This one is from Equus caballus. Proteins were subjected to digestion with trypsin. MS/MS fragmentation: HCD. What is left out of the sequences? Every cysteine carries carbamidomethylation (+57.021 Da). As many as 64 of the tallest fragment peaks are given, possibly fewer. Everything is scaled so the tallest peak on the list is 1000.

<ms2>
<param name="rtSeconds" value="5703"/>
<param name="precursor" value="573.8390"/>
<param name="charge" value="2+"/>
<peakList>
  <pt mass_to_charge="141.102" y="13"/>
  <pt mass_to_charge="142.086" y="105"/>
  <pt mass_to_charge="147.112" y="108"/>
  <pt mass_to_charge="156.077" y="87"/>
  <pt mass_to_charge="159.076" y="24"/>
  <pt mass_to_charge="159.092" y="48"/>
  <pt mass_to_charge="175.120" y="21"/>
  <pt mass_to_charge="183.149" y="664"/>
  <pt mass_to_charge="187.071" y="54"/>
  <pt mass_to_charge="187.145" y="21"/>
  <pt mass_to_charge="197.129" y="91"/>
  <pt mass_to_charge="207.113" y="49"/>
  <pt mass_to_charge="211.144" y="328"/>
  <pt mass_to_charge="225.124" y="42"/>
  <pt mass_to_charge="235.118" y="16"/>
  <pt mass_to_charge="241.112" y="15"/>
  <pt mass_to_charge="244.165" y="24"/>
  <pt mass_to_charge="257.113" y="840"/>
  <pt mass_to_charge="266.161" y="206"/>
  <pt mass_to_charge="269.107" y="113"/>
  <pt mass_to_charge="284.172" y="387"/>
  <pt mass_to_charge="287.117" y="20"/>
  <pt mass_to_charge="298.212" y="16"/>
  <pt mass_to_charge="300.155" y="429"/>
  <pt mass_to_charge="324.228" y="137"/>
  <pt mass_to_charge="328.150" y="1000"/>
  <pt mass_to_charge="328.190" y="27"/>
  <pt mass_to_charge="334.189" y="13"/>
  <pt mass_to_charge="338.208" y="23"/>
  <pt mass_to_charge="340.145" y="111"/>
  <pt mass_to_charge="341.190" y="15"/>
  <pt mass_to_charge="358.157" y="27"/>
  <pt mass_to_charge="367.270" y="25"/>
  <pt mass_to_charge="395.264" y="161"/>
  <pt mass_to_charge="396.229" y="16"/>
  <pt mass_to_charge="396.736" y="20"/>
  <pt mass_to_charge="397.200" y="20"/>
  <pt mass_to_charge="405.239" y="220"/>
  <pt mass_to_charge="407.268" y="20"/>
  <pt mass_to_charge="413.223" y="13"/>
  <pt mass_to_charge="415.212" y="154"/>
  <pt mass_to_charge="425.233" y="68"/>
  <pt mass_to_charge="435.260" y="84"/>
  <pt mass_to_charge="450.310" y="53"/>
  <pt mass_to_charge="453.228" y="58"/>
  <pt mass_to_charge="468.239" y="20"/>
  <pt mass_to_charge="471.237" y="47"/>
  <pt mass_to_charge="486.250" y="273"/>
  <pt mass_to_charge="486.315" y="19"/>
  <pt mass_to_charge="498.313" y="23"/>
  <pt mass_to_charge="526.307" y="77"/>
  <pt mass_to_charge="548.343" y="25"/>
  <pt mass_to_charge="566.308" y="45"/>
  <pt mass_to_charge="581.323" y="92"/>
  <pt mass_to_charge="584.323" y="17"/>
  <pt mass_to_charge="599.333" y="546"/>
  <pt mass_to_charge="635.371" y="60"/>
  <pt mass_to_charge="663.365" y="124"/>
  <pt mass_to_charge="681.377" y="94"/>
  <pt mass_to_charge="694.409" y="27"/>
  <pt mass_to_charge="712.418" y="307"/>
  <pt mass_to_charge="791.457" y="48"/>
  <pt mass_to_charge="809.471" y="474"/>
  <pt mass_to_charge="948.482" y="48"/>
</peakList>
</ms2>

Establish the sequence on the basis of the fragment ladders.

The precursor at m/z 573.8390, charge 2+, has a neutral mass of 1145.663 Da.

y series from the C-terminal end, starting value H2O + H+ (19.018):
y1 147.112: +128.094 = K
y2 284.172: +137.060 = H
y3 415.212: +131.040 = M
y4 486.250: +71.038 = A
y5 599.333: +113.083 = L/I
y6 712.418: +113.085 = L/I
y7 809.471: +97.053 = P
The last y ion falls 337.20 short of MH+, which corresponds to an unresolved gap

b ladder, starting at 1.007 for a proton, read from the N-terminus:
b 225.124: +224.117 = an unresolved gap
b 338.208: +113.084 = L/I
b 435.260: +97.052 = P
b 548.343: +113.083 = L/I

That gives <224.117>LPLLAMHK; these steps do not settle the rest. Read L as L or I.

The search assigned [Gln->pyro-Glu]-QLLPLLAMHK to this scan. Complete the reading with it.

Gap 224.117 -> [Gln->pyro-Glu]-QL (224.116)
The whole peptide comes to 1145.663 Da, against 1145.663 measured.

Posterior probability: 99%
Peaks accounted for: 147.11 [y1], 284.17 [y2], 415.21 [y3], 486.25 [y4], 599.33 [y5], 712.42 [y6], 809.47 [y7], 405.24 [y7^2+], 225.12 [b2], 338.21 [b3], 435.26 [b4], 548.34 [b5], 266.16 [y2-H2O], 397.20 [y3-H2O], 468.24 [y4-H2O], 207.11 [b2-H2O], 197.13 [a2], 407.27 [a4], 298.21 [int. LLA], 324.23 [int. LLP], 340.15 [int. AMH], 395.26 [int. PLLA], 453.23 [int. LAMH], 526.31 [int. PLLAM], 663.37 [int. PLLAMH]